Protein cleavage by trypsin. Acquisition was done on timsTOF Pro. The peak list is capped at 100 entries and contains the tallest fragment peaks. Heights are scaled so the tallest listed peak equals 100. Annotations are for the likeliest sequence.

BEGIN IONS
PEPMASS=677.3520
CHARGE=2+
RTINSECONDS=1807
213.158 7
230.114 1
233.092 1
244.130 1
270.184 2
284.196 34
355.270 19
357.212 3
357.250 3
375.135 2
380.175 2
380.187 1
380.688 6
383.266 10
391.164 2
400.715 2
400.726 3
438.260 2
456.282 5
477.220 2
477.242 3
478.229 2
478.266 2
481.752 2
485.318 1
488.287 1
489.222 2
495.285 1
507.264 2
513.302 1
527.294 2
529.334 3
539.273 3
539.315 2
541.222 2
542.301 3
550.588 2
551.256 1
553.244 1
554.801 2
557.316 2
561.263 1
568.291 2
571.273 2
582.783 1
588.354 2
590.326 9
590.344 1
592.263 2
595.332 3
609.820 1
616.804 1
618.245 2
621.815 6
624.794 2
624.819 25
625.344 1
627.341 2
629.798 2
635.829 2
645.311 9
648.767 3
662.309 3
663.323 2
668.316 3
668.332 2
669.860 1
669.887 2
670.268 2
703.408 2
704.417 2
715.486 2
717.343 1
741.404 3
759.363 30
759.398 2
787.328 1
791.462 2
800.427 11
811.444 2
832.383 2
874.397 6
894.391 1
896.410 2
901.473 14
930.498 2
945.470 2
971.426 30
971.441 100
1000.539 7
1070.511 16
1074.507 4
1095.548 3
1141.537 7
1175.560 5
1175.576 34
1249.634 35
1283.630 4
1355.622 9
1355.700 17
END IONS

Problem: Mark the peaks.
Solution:
y5 561.263
y6 +T 662.309
y7 +P 759.363
y7++ 380.187
y8 +D 874.397
y9 +P 971.441
y10 +V 1070.511
y11 +A 1141.537
y11++ 571.273
b2 +LV 213.158
b3 +A 284.196
b4 +V 383.266
y9-H2O++ 477.220
a4 355.270

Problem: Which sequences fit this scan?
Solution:
  LVAVPDPTAEADR	very high
Probable second peptide in the scan: METGM[Oxidation]SLLNSTR, 2+, precursor 678.32. Ions: y4 477.242, y5 590.326, y6 703.408, y10 1095.548